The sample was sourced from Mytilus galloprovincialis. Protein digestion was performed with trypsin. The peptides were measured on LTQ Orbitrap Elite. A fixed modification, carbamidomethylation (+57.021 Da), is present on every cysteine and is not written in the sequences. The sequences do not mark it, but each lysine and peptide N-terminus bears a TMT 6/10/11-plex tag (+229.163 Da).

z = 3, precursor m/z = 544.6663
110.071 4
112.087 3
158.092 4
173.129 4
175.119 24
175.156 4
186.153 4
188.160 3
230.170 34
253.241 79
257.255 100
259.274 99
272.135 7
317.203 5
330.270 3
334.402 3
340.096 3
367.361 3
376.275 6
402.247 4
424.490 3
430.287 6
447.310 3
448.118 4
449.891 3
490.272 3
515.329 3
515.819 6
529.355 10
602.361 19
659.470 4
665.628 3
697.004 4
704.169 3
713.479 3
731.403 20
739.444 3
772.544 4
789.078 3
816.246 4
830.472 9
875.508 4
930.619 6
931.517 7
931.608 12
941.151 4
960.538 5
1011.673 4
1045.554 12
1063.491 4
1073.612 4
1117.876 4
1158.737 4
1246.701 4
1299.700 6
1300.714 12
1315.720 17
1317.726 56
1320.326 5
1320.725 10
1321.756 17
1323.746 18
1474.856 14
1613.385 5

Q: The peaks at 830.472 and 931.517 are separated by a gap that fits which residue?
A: A difference of 101.045 is observed; it matches threonine (T), residue mass 101.048.

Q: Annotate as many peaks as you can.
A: y1 +R = 175.119, y3 +LN = 402.247, y4 +I = 515.329, y5 +S = 602.361, y6 +E = 731.403, y7 +V = 830.472, y8 +T = 931.517, y9 +N = 1045.554, b5^2+ = 515.819, y1-NH3 = 158.092, y2-NH3 = 272.135, immonium R-NH3 = 112.087, intact tag = 230.170

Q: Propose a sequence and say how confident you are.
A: KNTVESILNR (confidence 99%)

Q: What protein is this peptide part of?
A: Protein phosphatase 1B (MGAL_10B087211, A0A8B6FGQ8), residues 361 to 370.

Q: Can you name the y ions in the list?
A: y1, y3, y4, y5, y6, y7, y8 and y9.

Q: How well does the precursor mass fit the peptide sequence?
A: The error is -0.1 ppm relative to the theoretical m/z of 544.6663.